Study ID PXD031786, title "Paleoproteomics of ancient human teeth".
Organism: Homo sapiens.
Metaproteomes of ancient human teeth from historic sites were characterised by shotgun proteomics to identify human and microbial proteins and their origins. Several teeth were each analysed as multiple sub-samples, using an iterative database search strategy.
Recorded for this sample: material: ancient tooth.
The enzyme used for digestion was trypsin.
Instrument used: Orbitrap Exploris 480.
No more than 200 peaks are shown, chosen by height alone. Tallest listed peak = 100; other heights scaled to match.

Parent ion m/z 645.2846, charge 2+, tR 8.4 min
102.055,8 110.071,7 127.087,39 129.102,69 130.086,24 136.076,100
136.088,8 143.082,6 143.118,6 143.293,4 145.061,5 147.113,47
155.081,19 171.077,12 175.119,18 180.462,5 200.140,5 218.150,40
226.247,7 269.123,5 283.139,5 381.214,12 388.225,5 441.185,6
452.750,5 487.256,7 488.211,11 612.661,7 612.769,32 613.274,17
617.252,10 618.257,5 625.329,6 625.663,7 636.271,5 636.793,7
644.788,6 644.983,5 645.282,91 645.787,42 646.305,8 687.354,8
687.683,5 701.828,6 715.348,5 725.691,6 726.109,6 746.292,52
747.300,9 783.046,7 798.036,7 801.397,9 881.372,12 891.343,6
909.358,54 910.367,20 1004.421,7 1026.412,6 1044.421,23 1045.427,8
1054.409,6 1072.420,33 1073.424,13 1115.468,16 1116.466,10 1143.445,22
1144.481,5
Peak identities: 147.113: y1 +K, 218.150: y2 +A, 381.214: y3 +Y, 1004.421: y8, 488.211: b4, 617.252: b5 +E, 746.292: b6 +E, 909.358: b7 +Y, 1072.420: b8 +Y, 129.102: y1-H2O, 130.086: y1-NH3, 200.140: y2-H2O, 269.123: b2-NH3, 891.343: b7-H2O, 1054.409: b8-H2O, 102.055: a1, 1044.421: a8, 645.282: p++, 136.076: immonium Y, 618.257: b5 isotope, 645.787: p++ isotope, 747.300: b6 isotope, 910.367: b7 isotope, 1045.427: a8 isotope, 1073.424: b8 isotope
Best match: ERSDEEYYAK [high, 99%]
Modifications: none | Calculated mass: 1288.5572 Da | Mass error: -1.9 ppm | Cleavages seen: 7 of 9 | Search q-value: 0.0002 | Measured neutral mass: 1288.555 Da | Residues the ladder does not order: E1-R2, S3-D4